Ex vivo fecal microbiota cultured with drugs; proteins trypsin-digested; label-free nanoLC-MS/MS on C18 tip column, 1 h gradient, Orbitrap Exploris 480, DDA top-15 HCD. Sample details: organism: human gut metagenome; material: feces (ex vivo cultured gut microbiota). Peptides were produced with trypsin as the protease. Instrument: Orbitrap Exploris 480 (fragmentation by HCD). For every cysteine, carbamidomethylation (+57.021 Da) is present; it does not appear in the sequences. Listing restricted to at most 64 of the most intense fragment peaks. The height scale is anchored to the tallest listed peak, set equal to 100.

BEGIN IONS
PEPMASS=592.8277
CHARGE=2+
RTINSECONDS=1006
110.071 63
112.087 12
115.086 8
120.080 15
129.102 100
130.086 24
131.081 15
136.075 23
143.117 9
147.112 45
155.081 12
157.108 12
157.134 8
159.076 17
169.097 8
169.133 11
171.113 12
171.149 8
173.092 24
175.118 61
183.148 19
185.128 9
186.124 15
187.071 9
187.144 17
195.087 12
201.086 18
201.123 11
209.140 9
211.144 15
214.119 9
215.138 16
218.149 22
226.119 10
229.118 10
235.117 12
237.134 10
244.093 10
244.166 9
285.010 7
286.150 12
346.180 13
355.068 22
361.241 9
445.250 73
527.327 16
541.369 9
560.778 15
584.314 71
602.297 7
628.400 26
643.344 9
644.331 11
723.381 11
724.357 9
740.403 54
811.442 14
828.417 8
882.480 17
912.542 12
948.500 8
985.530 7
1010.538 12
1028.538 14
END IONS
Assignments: 175.118 = y1 +R, 445.250 = y4 +AAQ, 1028.538 = y9, 740.403 = b6, 811.442 = b7 +A, 882.480 = b8 +A, 1010.538 = b9 +Q, 157.108 = y1-H2O, 286.150 = y2-NH3, 723.381 = b6-NH3, 584.314 = prec-NH3^2+, 112.087 = imm. R-NH3
Peptide call: RNQILDAAQR
P(correct): 99%
Modified residues: none; Elemental formula: C48H85N19O16; Precursor mass error: -1.1 ppm; Explained intensity: 30%; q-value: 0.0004; Measured neutral mass: 1183.641 Da; Residues the ladder does not order: N2-D6